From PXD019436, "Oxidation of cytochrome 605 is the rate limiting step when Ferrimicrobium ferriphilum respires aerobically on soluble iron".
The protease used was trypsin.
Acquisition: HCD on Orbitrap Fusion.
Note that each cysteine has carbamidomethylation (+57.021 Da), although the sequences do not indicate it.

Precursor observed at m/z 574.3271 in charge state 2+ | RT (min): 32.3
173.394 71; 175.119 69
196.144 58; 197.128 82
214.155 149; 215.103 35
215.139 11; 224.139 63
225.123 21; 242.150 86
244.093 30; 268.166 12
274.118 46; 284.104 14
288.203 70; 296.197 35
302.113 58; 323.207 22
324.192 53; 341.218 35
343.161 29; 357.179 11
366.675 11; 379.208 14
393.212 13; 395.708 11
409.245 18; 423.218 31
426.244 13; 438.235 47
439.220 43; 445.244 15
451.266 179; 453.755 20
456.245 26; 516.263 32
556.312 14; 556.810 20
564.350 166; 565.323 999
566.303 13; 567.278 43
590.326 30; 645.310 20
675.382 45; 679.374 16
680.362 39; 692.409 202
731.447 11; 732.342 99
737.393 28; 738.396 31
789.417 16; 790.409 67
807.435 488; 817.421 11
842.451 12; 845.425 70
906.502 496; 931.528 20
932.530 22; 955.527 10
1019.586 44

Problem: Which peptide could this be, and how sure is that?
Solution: QLVDQLYLR (firm, 99%)

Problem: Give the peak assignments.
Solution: y1+ at 175.12, a2+ at 214.16, int VD at 215.10, b2-H2O+ at 224.14, b2-NH3+ at 225.12, b2+ at 242.15, int DQ at 244.09, y2+ at 288.20, b3-H2O+ at 323.21, b3-NH3+ at 324.19, b3+ at 341.22, int VDQ at 343.16, int DQL at 357.18, y6-NH3++ at 395.71, b4-H2O+ at 438.24, b4-NH3+ at 439.22, y7-NH3++ at 445.24, y3+ at 451.27, y7++ at 453.76, b4+ at 456.25, y4+ at 564.35, prec-H2O++ at 565.32, b5-NH3+ at 567.28, y5-NH3+ at 675.38, b6-H2O+ at 679.37, b6-NH3+ at 680.36, y5+ at 692.41, y6-H2O+ at 789.42, y6-NH3+ at 790.41, y6+ at 807.44, y7+ at 906.50, b8-H2O+ at 955.53, y8+ at 1019.59

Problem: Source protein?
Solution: Bacterial extracellular solute-binding protein (FEAC_15970, A0A0D8FTR0), residues 376 to 384.

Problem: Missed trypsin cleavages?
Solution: Zero.